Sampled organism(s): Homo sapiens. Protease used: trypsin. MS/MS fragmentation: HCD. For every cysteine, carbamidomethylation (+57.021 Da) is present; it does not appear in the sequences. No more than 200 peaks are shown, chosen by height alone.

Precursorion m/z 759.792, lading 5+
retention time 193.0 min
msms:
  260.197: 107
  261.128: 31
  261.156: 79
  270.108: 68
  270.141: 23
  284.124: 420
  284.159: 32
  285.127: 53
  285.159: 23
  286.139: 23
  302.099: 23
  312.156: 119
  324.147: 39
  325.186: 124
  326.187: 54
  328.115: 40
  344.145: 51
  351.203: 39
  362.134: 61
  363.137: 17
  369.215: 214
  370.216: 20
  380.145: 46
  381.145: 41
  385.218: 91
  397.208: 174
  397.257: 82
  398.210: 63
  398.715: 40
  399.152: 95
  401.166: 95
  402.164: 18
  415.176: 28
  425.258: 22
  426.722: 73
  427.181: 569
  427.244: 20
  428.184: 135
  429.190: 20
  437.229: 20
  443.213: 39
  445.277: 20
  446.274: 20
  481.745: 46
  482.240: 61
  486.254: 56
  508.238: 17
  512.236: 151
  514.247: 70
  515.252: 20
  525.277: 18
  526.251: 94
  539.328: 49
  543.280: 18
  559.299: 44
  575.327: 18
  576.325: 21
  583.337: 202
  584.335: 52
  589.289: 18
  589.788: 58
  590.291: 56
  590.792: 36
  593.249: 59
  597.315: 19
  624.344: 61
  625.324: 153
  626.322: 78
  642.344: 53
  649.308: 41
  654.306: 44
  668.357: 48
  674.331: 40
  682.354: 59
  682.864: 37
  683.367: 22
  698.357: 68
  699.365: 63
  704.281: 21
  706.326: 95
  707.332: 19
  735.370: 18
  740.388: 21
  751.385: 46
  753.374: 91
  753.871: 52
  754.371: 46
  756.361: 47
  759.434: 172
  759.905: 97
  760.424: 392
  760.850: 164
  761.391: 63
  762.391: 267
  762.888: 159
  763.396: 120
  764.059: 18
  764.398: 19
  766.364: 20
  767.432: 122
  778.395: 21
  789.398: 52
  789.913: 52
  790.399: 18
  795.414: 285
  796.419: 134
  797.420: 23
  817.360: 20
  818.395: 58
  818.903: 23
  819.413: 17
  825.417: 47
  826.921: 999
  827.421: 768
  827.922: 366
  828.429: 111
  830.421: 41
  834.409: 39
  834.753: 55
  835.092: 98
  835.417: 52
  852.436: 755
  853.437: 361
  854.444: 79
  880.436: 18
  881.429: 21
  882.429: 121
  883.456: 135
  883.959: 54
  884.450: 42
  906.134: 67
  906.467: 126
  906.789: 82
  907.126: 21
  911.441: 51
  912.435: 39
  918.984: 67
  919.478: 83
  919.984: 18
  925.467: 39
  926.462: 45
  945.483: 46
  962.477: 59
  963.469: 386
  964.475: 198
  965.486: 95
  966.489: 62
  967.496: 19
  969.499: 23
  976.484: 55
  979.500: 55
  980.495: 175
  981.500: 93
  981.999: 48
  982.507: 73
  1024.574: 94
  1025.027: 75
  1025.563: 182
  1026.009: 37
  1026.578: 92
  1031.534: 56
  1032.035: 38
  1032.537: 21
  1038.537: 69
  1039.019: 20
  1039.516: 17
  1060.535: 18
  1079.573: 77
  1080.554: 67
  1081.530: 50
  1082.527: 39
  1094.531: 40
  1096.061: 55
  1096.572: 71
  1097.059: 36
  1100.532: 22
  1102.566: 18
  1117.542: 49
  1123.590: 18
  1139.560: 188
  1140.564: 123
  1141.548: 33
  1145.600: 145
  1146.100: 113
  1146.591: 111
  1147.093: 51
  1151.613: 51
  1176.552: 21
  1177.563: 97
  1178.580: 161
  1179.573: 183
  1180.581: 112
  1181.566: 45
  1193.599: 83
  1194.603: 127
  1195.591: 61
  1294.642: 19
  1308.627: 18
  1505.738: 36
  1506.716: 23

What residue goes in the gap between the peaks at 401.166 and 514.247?
The gap is 113.081, which matches leucine or isoleucine (L/I), residue mass 113.084.

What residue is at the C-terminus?
Lysine, K.

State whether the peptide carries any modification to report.
Nope.

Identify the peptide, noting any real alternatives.
VEGDLKGPEVDIRDPKVDIDVPDVDVQGPDWHLK (99%)

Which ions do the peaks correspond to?
y2 at 260.20, y3 at 397.26, y4 at 583.34, y5 at 698.36, y6 at 795.41, y7 at 852.44, y7++ at 426.72, y8 at 980.50, y9 at 1079.57, y10 at 1194.60, y13 at 1505.74, y13++ at 753.37, b3 at 286.14, b4 at 401.17, b5 at 514.25, b6 at 642.34, b9 at 925.47, b11 at 1139.56, b14++ at 762.39, b19++ at 1038.54, b20++ at 1096.06, b21++ at 1145.60, b21+++ at 764.06, b23+++ at 834.75, b25+++ at 906.13, y8-H2O at 962.48, y8-NH3 at 963.47, y8-H2O++ at 481.75, y8-NH3++ at 482.24, y10-NH3 at 1177.56, y10-NH3++ at 589.29, b6-H2O at 624.34, b6-NH3 at 625.32, b7-NH3 at 682.35, b8-H2O at 778.40, b14-NH3 at 1506.72, a5 at 486.25, internal GPD at 270.11, internal GPE at 284.12, internal EGD at 302.10, internal DVP at 312.16, internal EVD at 344.15, internal DIR at 385.22, internal DVPD at 427.18, internal WHL at 437.23, internal VDID at 443.21, internal PDVDV at 526.25, internal PDWHL at 649.31, internal PDVDVQ at 654.31, internal PKVDID at 668.36, internal GPE M+1 at 285.13, internal DVPD M+1 at 428.18, internal DVPD M+2 at 429.19, b5 M+1 at 515.25, b6-NH3 M+1 at 626.32, y5 M+1 at 699.37, y13++ M+1 at 753.87, y13++ M+2 at 754.37, b14++ M+1 at 762.89, b14++ M+2 at 763.40, b21+++ M+1 at 764.40, y6 M+1 at 796.42, y6 M+2 at 797.42, b23+++ M+1 at 835.09, y7 M+1 at 853.44, y7 M+2 at 854.44, b25+++ M+1 at 906.47, b9 M+1 at 926.46, y8-NH3 M+1 at 964.48, y8-NH3 M+2 at 965.49, y8-NH3 M+3 at 966.49, y8 M+1 at 981.50, y8 M+2 at 982.51, b20++ M+1 at 1096.57, b11 M+1 at 1140.56, b21++ M+1 at 1146.10

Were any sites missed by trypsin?
Total missed: 3 (after K6, R13 and K16).

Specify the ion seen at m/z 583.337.
The ion y4 gives the peak at m/z 583.337; it corresponds to the last 4 residues (WHLK), charge 1+.